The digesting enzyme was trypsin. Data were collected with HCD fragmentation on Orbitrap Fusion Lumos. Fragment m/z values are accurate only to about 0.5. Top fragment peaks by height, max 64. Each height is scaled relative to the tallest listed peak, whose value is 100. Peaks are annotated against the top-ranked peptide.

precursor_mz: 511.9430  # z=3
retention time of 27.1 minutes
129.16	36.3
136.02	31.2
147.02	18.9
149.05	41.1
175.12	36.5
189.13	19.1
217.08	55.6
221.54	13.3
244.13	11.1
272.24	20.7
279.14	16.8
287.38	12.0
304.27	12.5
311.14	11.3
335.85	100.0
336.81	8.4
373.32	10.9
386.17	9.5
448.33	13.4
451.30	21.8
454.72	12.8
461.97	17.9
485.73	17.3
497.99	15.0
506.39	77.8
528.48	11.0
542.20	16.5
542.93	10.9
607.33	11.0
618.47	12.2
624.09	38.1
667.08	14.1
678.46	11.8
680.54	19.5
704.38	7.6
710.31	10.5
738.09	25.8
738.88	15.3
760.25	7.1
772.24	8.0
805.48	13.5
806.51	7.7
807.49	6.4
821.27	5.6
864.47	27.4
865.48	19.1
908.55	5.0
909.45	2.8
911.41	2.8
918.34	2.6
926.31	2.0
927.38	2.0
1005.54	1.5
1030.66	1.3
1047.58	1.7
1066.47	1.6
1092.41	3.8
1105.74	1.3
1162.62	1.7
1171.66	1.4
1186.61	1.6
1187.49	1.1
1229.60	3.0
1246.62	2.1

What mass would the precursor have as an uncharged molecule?
1532.807 Da, from (m/z − 1.00728) × 3.

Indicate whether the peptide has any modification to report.
None to report.

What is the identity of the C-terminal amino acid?
The residue is arginine (R).

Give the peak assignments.
129.16 is a1; 136.02 is immonium Y; 175.12 is y1; 335.85 is b5^2; 451.30 is y3; 485.73 is b8^2; 506.39 is parent-H2O^3; 542.20 is b9^2; 624.09 is b10^2; 678.46 is y5; 680.54 is b11^2 or y11-H2O^2; 864.47 is y7; 865.48 is y7 iso1; 1092.41 is y9; 1229.60 is b10-NH3; 1246.62 is b10

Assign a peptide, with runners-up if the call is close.
RERLDGENIYIR, near certain

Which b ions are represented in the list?
b5, b8, b9 and b10.

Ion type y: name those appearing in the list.
y1, y3, y5, y7 and y9.